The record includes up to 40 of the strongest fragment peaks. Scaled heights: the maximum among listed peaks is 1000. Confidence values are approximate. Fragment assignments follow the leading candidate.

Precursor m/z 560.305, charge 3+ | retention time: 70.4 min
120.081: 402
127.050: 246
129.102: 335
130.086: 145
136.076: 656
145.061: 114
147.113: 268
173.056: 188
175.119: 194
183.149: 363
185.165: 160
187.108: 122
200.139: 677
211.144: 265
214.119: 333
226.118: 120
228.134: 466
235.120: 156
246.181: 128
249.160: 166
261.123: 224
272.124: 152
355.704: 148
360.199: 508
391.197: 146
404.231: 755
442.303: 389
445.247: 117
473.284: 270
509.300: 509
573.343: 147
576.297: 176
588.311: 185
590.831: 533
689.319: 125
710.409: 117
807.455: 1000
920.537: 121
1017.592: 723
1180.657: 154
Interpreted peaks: y1 147.11 | y2 246.18 | y4 442.30 | y5 573.34 | y6 710.41 | y6^2+ 355.70 | y7 807.46 | y7^2+ 404.23 | y8 920.54 | y9 1017.59 | y9^2+ 509.30 | y10 1180.66 | y10^2+ 590.83 | b2 173.06 | b3 272.12 | y1-H2O 129.10 | y1-NH3 130.09 | a2 145.06 | PL-CO internal 183.15 | NI-CO internal 200.14 | PL internal 211.14 | VN internal 214.12 | NI internal 228.13 | PH internal 235.12 | YP internal 261.12 | NIY internal 391.20 | PLPHM internal 576.30 | Imm-Y 136.08
Proposed sequence: GDVNIYPLPHMPVVK
Assignment confidence: confident, 99%
Modifications: none; Chemical formula: C78H123N19O20S; Monoisotopic mass: 1677.8912 Da; Matched intensity: 78%; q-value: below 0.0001; Protein: Succinate dehydrogenase iron-sulfur subunit (sdhB, Q59662); Residues: 109-123; Taxon: Paracoccus denitrificans; Observed mass: 1677.893 Da; Order not shown by the fragments: G1-D2, N4-I5, P12-V13

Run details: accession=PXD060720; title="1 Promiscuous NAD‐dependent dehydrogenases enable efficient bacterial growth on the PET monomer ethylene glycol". The sample derives from Paracoccus denitrificans SD1. Conditions of this sample: material: cells. The peptides result from digestion with trypsin. The instrument was Orbitrap Exploris 480, and the fragmentation method was HCD.